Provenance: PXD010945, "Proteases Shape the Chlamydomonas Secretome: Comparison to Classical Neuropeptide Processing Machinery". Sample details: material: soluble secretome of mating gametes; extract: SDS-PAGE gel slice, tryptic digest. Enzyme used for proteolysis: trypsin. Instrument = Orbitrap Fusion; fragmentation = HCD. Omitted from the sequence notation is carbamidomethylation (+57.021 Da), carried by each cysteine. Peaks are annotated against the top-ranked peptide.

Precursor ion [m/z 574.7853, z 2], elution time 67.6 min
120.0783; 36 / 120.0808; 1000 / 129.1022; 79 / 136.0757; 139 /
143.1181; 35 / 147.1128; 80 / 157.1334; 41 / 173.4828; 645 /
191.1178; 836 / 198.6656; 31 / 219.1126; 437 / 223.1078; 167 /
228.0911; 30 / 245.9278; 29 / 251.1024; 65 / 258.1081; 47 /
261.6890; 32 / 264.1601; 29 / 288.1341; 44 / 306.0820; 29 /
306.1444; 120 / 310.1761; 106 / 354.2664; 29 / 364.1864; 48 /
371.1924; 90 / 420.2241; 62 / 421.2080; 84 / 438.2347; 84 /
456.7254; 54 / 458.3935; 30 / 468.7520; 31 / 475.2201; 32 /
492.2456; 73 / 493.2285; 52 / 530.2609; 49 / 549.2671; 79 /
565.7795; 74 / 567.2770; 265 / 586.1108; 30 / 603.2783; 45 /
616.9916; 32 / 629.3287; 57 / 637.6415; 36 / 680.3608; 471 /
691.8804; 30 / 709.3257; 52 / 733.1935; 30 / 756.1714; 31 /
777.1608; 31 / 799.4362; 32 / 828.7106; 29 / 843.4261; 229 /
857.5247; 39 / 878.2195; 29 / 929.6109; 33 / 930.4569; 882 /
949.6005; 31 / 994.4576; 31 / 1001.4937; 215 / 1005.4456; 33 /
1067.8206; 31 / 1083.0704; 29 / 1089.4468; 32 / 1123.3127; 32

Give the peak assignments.
147.1128 (y_1); 310.1761 (y_2); 438.2347 (y_3); 567.2770 (y_4); 680.3608 (y_5); 843.4261 (y_6); 930.4569 (y_7); 1001.4937 (y_8); 219.1126 (b_2); 306.1444 (b_3); 129.1022 (y_1-H2O); 420.2241 (y_3-H2O); 421.2080 (y_3-NH3); 549.2671 (y_4-H2O); 456.7254 (y_7-H2O^2); 492.2456 (y_8-H2O^2); 288.1341 (b_3-H2O); 191.1178 (a_2); 565.7795 (precursor-H2O^2); 223.1078 (int(SY-CO)); 251.1024 (int(SY)); 258.1081 (int(EQ)); 364.1864 (int(SYL)); 371.1924 (int(LEQ)); 493.2285 (int(SYLE)); 120.0808 (imm F); 136.0757 (imm Y)

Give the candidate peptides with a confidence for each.
FASYLEQYK
Match confidence: confident

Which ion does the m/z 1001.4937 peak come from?
The peak at m/z 1001.4937 is the ion y_8, which here means the last 8 residues (ASYLEQYK), charge 1+.

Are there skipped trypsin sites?
No, none.

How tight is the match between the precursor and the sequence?
From the calculated m/z, 574.7848, an error of +0.9 ppm follows.